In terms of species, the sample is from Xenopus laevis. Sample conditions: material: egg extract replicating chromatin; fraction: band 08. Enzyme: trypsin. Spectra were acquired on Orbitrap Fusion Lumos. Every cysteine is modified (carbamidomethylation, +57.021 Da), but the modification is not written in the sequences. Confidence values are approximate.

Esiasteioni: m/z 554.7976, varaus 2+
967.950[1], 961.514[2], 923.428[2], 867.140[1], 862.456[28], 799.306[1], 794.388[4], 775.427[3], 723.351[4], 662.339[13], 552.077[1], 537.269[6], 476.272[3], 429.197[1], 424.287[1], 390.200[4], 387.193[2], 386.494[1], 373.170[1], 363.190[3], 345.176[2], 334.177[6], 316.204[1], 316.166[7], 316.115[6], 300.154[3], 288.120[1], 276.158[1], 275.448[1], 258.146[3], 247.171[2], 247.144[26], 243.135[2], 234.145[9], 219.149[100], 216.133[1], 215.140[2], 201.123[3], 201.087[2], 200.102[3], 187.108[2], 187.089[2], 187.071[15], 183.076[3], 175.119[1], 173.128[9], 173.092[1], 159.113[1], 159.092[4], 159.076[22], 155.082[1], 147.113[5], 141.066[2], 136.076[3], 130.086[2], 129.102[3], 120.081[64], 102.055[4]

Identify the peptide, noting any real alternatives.
1) FVSIGELESK (high, 99%)

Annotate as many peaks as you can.
- imm. E, 102.055
- imm. F, 120.081
- y1-H2O+, 129.102
- y1-NH3+, 130.086
- y1+, 147.113
- int. GE-CO, 159.076
- int. VS-CO, 159.113
- int. SI-CO, 173.128
- int. GE, 187.071
- int. VS, 187.108
- int. SI, 201.123
- int. EL-CO, 215.140
- y2-H2O+, 216.133
- a2+, 219.149
- y2+, 234.145
- int. EL, 243.135
- b2+, 247.144
- int. SIG, 258.146
- int. IGE, 300.154
- b3-H2O+, 316.166
- b3+, 334.177
- y3-H2O+, 345.176
- y3+, 363.190
- int. GELE, 429.197
- y4+, 476.272
- y6+, 662.339
- y7+, 775.427
- y8+, 862.456
- y9+, 961.514